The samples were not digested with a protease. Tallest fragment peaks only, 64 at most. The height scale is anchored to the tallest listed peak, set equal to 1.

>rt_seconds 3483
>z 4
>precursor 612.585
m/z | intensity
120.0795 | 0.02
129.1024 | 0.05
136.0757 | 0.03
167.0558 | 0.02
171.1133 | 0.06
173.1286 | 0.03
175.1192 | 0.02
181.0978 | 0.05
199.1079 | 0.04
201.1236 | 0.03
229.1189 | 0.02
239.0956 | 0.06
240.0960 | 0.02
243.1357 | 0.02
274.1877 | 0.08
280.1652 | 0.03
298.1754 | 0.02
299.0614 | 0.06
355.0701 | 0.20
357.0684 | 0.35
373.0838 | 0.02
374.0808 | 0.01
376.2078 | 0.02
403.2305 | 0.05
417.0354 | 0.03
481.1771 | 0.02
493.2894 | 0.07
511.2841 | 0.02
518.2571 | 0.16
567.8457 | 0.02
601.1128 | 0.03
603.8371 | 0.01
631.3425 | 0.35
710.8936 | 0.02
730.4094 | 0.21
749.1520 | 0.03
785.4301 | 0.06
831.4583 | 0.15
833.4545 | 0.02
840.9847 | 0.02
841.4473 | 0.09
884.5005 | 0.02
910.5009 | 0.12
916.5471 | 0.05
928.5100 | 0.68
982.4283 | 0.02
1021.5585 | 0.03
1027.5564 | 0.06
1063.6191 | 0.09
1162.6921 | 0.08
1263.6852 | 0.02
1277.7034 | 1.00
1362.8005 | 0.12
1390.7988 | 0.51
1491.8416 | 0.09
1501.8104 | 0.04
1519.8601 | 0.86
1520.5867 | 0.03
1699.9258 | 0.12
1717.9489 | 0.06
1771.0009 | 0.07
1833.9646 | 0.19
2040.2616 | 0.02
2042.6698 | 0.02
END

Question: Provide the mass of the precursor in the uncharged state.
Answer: 2446.311 Da, which is the difference m/z − 1.00728 multiplied by 4.

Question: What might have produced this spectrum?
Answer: AGKHVPRAVFVDLEPTVIDEVR - 0.99

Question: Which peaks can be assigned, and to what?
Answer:
120.08: b(3)-H2O²⁺
171.11: int(AV)
173.13: int(TV-CO)
175.12: y(1)
181.10: int(PT-H2O)
199.11: int(PT)
201.12: int(TV)
229.12: int(DL)
243.14: int(LE)
274.19: y(2)
280.17: int(PTV-H2O)
298.18: int(PTV)
376.21: b(4)-H2O
403.23: y(3)
493.29: b(5)
518.26: y(4)
631.34: y(5)
730.41: y(6)
831.46: y(7)
910.50: y(8)-H2O
916.55: b(9)
928.51: y(8)
1063.62: b(10)
1162.69: b(11)
1277.70: b(12)
1362.80: a(13)
1390.80: b(13)
1699.93: b(16)-H2O
1717.95: b(16)

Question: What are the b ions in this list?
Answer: b5, b9, b10, b11, b12, b13 and b16.

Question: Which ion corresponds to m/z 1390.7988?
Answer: m/z 1390.7988 is due to b(13), that is, the first 13 residues (AGKHVPRAVFVDL), charge 1+.